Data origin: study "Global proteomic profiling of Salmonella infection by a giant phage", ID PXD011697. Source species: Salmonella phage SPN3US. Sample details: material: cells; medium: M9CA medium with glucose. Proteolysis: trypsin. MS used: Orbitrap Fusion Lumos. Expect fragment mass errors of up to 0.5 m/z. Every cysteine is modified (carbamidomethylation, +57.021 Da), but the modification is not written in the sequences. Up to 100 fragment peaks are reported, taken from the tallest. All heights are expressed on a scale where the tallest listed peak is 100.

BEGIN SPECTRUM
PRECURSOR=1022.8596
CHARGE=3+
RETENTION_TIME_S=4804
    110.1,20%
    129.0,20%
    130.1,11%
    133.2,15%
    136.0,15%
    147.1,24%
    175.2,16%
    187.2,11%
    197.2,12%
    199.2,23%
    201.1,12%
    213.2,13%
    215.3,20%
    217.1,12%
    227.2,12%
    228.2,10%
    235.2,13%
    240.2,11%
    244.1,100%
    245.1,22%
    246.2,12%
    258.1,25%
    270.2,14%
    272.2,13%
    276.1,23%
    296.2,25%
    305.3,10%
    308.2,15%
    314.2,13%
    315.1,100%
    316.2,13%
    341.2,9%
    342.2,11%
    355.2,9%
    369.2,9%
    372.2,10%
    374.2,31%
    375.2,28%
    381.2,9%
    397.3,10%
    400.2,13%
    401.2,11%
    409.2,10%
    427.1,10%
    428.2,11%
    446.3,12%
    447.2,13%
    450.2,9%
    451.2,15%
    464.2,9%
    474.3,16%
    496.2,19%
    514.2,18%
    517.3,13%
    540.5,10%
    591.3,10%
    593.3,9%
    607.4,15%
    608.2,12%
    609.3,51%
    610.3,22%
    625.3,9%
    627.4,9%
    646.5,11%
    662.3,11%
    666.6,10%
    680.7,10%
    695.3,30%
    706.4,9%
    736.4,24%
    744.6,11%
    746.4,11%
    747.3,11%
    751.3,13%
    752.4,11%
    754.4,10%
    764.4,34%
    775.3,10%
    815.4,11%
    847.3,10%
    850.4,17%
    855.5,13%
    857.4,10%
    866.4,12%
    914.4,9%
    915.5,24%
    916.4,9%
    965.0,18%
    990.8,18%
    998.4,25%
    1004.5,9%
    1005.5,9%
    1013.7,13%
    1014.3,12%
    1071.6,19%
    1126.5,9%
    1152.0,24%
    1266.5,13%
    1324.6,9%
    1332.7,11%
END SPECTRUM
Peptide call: LTVAELHPPIPGYECPPDHQLVEVVEK, secure
Modifications: only the fixed ones
Elemental formula: C139H216N34O42S
Share of listed intensity explained: 23%
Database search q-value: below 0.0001
Order not shown by the fragments: L1-V3, A4-E5, P8-I10, P11-E14, C15-Q20, L21-E23
Ion assignments: b_7 at 764.4, b_13 2+ or y_12 2+ at 695.3, y_3 at 375.2, y_17 2+ at 998.4, b_3-H2O at 296.2, y_20 2+ at 1152.0, y_1 at 147.1, y_2 at 276.1, immonium H at 110.1, b_10 at 1071.6, b_5-H2O at 496.2, b_5 at 514.2, y_4 at 474.3, immonium Y at 136.0, b_3 at 314.2, y_7 at 815.4, a_2 at 187.2, y_13 2+ at 775.3, b_6 at 627.4, b_20 2+ at 1126.5